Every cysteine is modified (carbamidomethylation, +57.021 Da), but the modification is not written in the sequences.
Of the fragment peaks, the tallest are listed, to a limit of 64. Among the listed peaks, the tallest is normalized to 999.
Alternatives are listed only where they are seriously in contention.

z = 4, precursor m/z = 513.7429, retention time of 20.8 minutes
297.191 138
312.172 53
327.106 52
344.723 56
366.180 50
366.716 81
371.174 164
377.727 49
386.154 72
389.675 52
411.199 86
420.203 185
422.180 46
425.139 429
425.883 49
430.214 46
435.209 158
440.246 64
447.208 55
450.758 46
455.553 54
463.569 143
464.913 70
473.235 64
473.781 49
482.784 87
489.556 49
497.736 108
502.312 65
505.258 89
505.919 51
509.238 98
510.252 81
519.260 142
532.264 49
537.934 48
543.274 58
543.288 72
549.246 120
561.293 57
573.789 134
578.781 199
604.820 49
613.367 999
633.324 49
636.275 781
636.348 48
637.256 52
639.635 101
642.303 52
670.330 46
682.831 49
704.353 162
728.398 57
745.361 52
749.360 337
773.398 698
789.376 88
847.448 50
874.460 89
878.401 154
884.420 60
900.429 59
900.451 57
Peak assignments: 420.203: y3, 549.246: y4, 636.275: y5, 749.360: y6, 878.401: y7, 543.288: y13+++, 425.139: b4, 519.260: b9++, 435.209: b11+++, 366.180: y6-H2O++, 510.252: b9-H2O++, 578.781: b10-H2O++, 509.238: p-H2O++++
Interpretation: HGDDLRNTKHEISEMNR (high, 90%)
Modified residues: none
Monoisotopic mass: 2050.9603 Da
Share of listed intensity explained: 35%
Bond coverage: 7 of 16
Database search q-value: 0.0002
From protein: Keratin, type II cytoskeletal 5 (KRT5, P13647)
Location: 375-391
Organism: Homo sapiens
Precursor neutral mass: 2050.942 Da

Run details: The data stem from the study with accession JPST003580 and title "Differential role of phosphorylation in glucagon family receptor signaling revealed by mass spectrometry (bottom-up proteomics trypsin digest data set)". Biological source: Homo sapiens. Proteolytic enzyme: trypsin.